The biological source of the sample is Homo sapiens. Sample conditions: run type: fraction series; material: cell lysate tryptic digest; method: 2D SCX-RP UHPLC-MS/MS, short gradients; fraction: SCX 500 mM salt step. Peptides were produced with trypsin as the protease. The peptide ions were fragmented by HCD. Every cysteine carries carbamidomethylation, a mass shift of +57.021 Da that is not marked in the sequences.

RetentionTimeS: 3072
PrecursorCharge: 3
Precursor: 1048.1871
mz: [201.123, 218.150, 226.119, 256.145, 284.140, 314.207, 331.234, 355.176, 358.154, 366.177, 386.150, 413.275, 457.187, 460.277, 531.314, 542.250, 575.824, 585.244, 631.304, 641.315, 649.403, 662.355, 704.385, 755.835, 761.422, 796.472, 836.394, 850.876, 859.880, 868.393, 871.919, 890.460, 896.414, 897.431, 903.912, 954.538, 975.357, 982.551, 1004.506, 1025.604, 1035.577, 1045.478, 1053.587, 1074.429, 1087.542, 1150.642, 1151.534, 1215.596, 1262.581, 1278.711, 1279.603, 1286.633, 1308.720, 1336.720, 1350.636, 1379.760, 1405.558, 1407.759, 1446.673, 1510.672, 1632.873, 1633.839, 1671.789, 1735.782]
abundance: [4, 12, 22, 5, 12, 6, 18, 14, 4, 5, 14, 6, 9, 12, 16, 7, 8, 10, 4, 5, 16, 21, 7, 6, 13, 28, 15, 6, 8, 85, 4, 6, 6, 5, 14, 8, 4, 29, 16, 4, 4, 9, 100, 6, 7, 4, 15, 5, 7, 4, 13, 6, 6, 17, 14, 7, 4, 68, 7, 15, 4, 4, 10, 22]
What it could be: {"SLLVVHFWAPWAPQCAQM(ox)NEVMAELAK": "secure, 99%"}
PTMs: oxidation on M18
Elemental formula: C143H216N36O38S3
Calculated mass: 3141.5238 Da
Precursor mass error: +5.0 ppm
Matched intensity: 93%
Bond coverage: 22 of 26
Order taken from the database: S1-L2, V5-H6, P13-Q14, A26-K27
Peak labels:
* 1053.587 = b9
* 868.393 = y15(2+)
* 1407.759 = b12
* 982.551 = b8
* 796.472 = b7
* 1735.782 = y15
* 226.119 = internal PQ
* 662.355 = y6
* 331.234 = y3
* 1336.720 = b11
* 531.314 = y5
* 1004.506 = y9
* 649.403 = b6
* 1510.672 = y13
* 836.394 = y15-CH4SO(2+)
* 1151.534 = y10
* 903.912 = y16(2+)
* 386.150 = internal PQC
* 1350.636 = y12
* 355.176 = internal WAP
* 761.422 = y7
* 1279.603 = y11
* 460.277 = y4
* 284.140 = internal PW
* 218.150 = y2
* 1671.789 = y15-CH4SO
* 585.244 = internal PQCAQ
* 1045.478 = y18(2+)
* 457.187 = internal APQC
* 859.880 = y15-NH3(2+)
* 575.824 = b10(2+)
* 542.250 = internal HFWA
* 1087.542 = y10-CH4SO
* 1379.760 = a12
* 1446.673 = y13-CH4SO
* 1262.581 = y11-NH3
* 704.385 = b12(2+)
* 890.460 = y8
* 1308.720 = a11
* 1286.633 = y12-CH4SO
* 314.207 = b3
* 413.275 = b4
* 755.835 = y13(2+)
* 1215.596 = y11-CH4SO
* 256.145 = internal PW-CO
* 1150.642 = b10
* 201.123 = b2
* 1035.577 = b9-H2O
* 631.304 = y11-H2O(2+)
* 871.919 = y16-CH4SO(2+)
* 1632.873 = b14